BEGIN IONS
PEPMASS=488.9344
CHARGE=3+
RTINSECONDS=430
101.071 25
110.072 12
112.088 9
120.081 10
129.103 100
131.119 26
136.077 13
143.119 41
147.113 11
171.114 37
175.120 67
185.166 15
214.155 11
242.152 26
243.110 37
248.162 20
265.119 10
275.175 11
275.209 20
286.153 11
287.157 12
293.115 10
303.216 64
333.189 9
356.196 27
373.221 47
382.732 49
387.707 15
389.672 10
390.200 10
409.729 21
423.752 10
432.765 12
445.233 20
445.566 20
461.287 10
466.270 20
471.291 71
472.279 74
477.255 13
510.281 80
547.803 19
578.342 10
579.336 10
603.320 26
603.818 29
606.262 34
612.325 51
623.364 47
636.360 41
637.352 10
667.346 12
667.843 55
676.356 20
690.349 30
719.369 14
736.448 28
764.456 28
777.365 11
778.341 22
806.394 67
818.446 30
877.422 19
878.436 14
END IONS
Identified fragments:
101.071: imm. Q
112.088: imm. R-NH3
136.077: imm. Y
175.120: y1
214.155: a2
242.152: b2
333.189: y3
409.729: y7^2+
461.287: y4
466.270: y8^2+
547.803: y9^2+
603.320: y10-H2O^2+
603.818: y10-NH3^2+
612.325: y10^2+
667.346: y11-H2O^2+
667.843: y11-NH3^2+
676.356: y11^2+
690.349: y6
818.446: y7
Possible peptides: {"LQEYIKNDKTGR": "confident, 99%"}
PTMs: none | Theoretical neutral mass: 1463.7732 Da | Mass error: +5.5 ppm | Matched intensity: 28% | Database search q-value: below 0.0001 | From protein: BREX system P-loop protein BrxC (DEACI_0022, A0A8S0WR72) | Location: 645-656 | Species: Acididesulfobacillus acetoxydans | Order not fixed by the main ion series: N7-D8, T10-G11
Further peaks fit a co-eluting peptide: GGQLIHPTR (2+, m/z 489.78): b3 243.110, b4 356.196, y3 373.221, y4 510.281, y5 623.364, y6 736.448

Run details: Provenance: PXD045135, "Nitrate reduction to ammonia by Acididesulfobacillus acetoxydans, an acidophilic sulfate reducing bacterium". Organism of origin: Acididesulfobacillus acetoxydans. Acididesulfobacillus acetoxydans, an acidophilic sulfate reducer, was grown with nitrate or sulfate as electron acceptor to find enzymes of dissimilatory nitrate reduction to ammonium. Comparative proteomics of four biological replicates per condition was performed. Experimental condition: strain: DSM 29876; material: cells; medium: anoxic basal medium with glycerol and yeast extract; time: mid-exponential phase; treatment: nitrate as electron acceptor (20 mM nitrate). The digestion used trypsin. Run on Orbitrap Exploris 480, fragmented with HCD.